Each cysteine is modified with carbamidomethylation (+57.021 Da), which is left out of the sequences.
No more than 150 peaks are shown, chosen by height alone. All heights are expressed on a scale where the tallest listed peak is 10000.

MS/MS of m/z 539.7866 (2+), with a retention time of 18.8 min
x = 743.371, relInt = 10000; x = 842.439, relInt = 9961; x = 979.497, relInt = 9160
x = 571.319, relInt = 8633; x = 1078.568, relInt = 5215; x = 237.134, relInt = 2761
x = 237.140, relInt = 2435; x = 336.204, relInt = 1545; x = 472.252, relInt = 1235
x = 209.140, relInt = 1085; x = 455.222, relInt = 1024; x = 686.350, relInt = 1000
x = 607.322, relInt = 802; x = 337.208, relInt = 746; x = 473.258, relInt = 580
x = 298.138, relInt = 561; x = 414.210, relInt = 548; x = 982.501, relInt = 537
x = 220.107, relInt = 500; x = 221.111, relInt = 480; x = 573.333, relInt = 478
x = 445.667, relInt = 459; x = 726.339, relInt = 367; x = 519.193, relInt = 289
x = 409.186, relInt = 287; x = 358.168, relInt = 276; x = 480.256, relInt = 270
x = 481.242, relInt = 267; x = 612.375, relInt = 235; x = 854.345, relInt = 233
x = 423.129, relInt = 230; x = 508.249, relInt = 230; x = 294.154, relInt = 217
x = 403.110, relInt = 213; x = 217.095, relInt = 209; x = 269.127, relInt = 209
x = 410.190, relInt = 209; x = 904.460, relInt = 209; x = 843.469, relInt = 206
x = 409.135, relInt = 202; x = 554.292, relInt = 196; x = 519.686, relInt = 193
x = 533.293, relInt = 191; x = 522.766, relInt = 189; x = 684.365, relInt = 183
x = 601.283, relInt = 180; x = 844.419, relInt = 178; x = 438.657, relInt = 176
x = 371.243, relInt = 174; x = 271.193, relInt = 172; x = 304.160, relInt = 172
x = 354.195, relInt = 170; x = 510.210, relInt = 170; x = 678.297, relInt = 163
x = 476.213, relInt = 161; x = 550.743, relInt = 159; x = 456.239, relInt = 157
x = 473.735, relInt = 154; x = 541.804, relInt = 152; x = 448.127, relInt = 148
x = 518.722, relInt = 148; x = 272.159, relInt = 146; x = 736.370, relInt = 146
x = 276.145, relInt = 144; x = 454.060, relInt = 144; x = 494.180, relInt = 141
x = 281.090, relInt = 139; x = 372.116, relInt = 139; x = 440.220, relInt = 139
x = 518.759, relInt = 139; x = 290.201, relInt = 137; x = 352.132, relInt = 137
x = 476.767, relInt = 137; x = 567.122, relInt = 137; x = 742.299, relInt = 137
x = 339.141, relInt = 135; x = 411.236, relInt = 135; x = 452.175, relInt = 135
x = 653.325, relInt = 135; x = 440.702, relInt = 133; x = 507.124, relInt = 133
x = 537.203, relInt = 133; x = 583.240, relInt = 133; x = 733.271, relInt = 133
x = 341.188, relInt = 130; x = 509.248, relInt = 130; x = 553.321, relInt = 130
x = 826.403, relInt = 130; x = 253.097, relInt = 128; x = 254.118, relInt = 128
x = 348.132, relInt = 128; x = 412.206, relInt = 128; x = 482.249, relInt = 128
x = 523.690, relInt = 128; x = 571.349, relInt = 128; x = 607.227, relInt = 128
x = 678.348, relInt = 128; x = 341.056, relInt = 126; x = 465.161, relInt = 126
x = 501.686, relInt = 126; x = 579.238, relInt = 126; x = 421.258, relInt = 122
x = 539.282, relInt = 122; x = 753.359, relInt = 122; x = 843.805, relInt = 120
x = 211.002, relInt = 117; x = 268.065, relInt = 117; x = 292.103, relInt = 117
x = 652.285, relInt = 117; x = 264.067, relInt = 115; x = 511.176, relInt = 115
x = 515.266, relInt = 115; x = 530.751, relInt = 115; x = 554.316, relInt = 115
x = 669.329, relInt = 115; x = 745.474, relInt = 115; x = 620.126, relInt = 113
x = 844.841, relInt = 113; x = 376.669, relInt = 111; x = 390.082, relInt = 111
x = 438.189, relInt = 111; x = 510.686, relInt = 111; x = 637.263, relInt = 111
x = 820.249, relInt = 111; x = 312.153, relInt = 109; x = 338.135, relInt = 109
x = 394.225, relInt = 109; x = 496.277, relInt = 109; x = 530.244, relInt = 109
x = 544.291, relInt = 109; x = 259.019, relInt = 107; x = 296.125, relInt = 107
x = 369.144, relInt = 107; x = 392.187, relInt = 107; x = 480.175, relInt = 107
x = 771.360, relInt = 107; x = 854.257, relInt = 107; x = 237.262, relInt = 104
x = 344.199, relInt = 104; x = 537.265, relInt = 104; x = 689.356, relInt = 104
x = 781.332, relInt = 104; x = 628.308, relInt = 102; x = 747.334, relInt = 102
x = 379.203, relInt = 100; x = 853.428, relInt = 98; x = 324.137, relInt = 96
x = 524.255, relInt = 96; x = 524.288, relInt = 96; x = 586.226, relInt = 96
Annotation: 304.160 = y2 +ER, 472.252 = y4 +PA, 571.319 = y5 +V, 686.350 = y6 +D, 743.371 = y7 +G, 842.439 = y8 +V, 979.497 = y9 +H, 237.134 = b2 +VH, 336.204 = b3 +V, 508.249 = b5 +GD, 607.322 = b6 +V, 904.460 = b9 +PAE, 358.168 = y3-NH3, 455.222 = y4-NH3, 554.292 = y5-NH3, 669.329 = y6-NH3, 726.339 = y7-NH3, 481.242 = y9-H2O 2+, 379.203 = b8-H2O 2+, 209.140 = a2, 480.256 = a5, 1078.568 = precursor, 298.138 = PAE internal, 409.186 = HVGD internal, 337.208 = b3 M+1, 473.258 = y4 M+1, 509.248 = b5 M+1
Leading candidate: VHVGDVPAER
How sure: 0.99
Mods: none; Matched intensity: 73%; Bond coverage: 8 of 9; Protein: Acetyltransferase, GNAT family (CCNA_01789, A0A0H3C8U3); Location: 129-138; Taxon: Caulobacter vibrioides; Neutral mass: 1077.559 Da; Order not fixed by the main ion series: P7-A8

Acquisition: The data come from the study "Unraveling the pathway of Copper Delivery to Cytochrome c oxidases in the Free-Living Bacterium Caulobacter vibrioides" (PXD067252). The sample derives from Caulobacter vibrioides NA1000. Recorded for this sample: strain: NA1000; material: whole cells. Digest: trypsin. Instrument | timsTOF Pro.